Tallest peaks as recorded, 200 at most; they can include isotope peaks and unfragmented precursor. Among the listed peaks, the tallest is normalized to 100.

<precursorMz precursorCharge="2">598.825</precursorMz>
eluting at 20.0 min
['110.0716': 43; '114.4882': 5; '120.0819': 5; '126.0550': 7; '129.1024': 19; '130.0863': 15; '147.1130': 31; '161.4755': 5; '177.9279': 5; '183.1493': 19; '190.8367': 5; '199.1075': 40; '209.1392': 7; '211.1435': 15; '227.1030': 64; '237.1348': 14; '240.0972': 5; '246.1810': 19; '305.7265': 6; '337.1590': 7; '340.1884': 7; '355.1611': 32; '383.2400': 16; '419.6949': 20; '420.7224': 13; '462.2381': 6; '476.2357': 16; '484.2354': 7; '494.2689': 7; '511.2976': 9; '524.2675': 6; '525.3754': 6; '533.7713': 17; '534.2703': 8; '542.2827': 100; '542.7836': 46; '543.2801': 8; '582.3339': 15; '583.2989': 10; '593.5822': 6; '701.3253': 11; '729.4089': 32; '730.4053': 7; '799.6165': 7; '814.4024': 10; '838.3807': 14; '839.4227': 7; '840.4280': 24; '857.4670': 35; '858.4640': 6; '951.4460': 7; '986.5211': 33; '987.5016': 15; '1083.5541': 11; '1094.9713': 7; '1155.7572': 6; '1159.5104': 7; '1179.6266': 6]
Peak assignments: imm(H) 110.0716, imm(F) 120.0819, y1-H2O 129.1024, y1-NH3 130.0863, y1 147.1130, a2 183.1493, internal PE-CO 199.1075, internal HV-CO 209.1392, b2 211.1435, internal PE 227.1030, internal HV 237.1348, y2 246.1810, internal AQH 337.1590, b3 340.1884, internal PEQ 355.1611, y3 383.2400, y7-NH3++ 420.7224, b8++ 476.2357, y4-NH3 494.2689, y4 511.2976, y9-NH3++ 533.7713, y9-NH3++ iso1 534.2703, y9++ 542.2827, y9++ iso1 542.7836, y9++ iso2 543.2801, y5 582.3339, internal PEQFAQ 701.3253, y6 729.4089, b7 814.4024, y7-NH3 840.4280, y7 857.4670, y7 iso1 858.4640, y8 986.5211, y9 1083.5541
Candidates:
1) IPEQFAQHVK	99%
PTMs: none
Molecular formula: C55H85N15O15
Calculated mass: 1195.6350 Da
Explained intensity: 81%
Bonds covered: 9 of 9
Species: Salmo salar
Measured neutral mass: 1195.635 Da
Order not shown by the fragments: none

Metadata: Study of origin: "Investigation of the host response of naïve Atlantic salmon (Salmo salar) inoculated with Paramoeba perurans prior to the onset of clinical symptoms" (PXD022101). Species: Salmo salar. Experimental condition: material: blood serum. Cleaved with trypsin. Acquisition: HCD on Q Exactive.